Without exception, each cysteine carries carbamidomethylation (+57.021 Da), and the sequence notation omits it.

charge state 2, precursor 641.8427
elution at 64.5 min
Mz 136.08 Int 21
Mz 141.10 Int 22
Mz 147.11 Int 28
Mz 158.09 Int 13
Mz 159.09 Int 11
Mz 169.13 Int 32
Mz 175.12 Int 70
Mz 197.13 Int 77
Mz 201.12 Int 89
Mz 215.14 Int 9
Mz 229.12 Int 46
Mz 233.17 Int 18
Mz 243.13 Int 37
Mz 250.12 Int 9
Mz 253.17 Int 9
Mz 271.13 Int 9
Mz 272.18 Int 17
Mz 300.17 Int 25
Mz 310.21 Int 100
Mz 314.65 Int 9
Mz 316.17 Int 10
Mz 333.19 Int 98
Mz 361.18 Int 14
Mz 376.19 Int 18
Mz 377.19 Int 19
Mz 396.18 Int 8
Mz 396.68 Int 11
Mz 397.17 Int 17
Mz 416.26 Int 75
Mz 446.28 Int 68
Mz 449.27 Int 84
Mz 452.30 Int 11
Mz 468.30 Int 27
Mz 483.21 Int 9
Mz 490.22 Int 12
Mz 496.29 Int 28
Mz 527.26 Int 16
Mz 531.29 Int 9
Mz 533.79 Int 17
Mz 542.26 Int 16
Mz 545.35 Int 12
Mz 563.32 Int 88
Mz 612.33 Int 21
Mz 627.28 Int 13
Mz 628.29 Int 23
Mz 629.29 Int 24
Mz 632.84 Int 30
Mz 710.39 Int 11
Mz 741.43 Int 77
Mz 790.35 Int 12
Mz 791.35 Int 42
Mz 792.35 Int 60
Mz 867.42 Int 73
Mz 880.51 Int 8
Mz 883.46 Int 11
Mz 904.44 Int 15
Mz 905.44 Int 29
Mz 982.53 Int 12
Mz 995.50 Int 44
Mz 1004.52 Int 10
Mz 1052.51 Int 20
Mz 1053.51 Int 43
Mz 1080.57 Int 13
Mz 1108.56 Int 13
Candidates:
1) [+42.0106]-DLDRPIDQIR 0.70
Peak annotations:
y1-NH3 158.09
y1 175.12
a2 243.13
b2 271.13
y3 416.26
y7++ 449.27
y4 531.29
b4 542.26
y9++ 563.32
precursor-H2O++ 632.84
y6 741.43
b7 867.42
y7-NH3 880.51
a9 1080.57
b9 1108.56

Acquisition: Species of origin: Bombyx mori. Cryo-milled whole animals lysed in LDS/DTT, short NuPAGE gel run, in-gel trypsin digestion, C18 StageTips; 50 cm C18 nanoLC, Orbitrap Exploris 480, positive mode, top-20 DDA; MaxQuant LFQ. Recorded for this sample: material: whole animal; time: pupa, day 3 post-pupation; stage: pupa. Digested with trypsin. The mass spectrometer used was Orbitrap Exploris 480, with HCD as the fragmentation method.